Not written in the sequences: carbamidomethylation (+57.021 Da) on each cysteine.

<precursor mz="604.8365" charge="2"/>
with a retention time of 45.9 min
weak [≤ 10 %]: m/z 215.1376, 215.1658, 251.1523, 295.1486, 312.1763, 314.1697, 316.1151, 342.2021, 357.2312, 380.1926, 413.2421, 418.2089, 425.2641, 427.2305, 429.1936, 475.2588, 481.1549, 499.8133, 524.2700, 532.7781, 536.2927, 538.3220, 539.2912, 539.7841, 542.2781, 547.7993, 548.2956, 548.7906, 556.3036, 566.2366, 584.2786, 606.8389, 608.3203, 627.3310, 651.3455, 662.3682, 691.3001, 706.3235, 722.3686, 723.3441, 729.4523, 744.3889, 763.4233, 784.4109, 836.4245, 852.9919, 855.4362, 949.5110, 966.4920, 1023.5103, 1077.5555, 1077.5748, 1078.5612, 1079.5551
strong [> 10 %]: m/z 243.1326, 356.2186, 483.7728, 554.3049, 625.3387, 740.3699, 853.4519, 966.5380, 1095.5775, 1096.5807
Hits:
- IELLDAEIHR [0.99]
Modified residues: none; Theoretical neutral mass: 1207.6561 Da; Share of listed intensity explained: 86%; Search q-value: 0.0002; Measured neutral mass: 1207.658 Da
Interpreted peaks: {"740.3699": "y6", "853.4519": "y7", "966.5380": "y8", "625.3387": "y5", "243.1326": "b2", "356.2186": "b3", "554.3049": "y4", "1096.5807": "y9 isotope", "1095.5775": "y9", "483.7728": "y8 2+", "425.2641": "y3", "723.3441": "y6-NH3", "312.1763": "y2", "215.1376": "a2", "539.2912": "y9-H2O 2+", "342.2021": "LLD internal", "784.4109": "b7", "536.2927": "y4-H2O", "548.2956": "y9 2+", "949.5110": "y8-NH3", "427.2305": "y7 2+", "1077.5748": "y9-H2O", "295.1486": "y2-NH3", "539.7841": "y9-NH3 2+", "316.1151": "DAE internal", "608.3203": "y5-NH3", "380.1926": "EIH internal", "413.2421": "LLDA internal", "1078.5612": "y9-NH3", "475.2588": "y8-NH3 2+", "251.1523": "IH internal", "314.1697": "AEI internal", "836.4245": "y7-NH3"}

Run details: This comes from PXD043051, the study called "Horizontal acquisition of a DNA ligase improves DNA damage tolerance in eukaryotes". Derived from Adineta vaga. Sample conditions: material: whole animal soluble protein extract. The sample was digested using trypsin. What were the spectra measured on? timsTOF Pro.